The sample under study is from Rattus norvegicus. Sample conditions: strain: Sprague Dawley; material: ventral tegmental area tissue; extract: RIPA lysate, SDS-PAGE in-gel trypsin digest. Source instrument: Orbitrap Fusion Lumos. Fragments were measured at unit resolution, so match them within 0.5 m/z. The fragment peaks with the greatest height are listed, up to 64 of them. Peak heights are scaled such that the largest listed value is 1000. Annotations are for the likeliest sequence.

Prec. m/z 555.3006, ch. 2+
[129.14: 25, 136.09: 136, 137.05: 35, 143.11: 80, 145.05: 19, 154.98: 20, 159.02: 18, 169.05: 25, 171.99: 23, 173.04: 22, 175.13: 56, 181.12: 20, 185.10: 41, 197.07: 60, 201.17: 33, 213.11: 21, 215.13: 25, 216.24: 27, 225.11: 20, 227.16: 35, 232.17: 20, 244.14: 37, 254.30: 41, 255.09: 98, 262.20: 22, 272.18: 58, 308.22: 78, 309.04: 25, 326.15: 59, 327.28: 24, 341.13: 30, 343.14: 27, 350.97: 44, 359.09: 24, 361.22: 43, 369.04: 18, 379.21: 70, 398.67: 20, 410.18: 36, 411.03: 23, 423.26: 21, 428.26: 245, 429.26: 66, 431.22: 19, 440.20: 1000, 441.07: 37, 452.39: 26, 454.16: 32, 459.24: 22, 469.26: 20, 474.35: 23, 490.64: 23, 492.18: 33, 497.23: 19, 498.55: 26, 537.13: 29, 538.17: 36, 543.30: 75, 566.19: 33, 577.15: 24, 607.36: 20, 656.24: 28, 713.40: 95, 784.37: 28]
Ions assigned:
* 175.13 = y1
* 197.07 = a2
* 215.13 = y2-NH3
* 225.11 = b2
* 232.17 = y2
* 308.22 = b3-H2O
* 326.15 = b3
* 379.21 = b4-H2O
* 428.26 = y4
* 429.26 = y4 M+1
* 454.16 = b5
* 543.30 = y5
* 713.40 = y7
* 784.37 = y8
Candidate sequences:
  (-17.03)-QITAGLDPVGR (very strong, 99%)
PTMs: cyclisation to pyroglutamate on the N-terminus
Precursor mass error: -0.9 ppm
Matched intensity: 26%
Bond coverage: 8 of 10
From protein: Guanine nucleotide-binding protein G(I)/G(S)/G(T) subunit beta-2 (Gnb2, P54313)
Observed mass: 1108.587 Da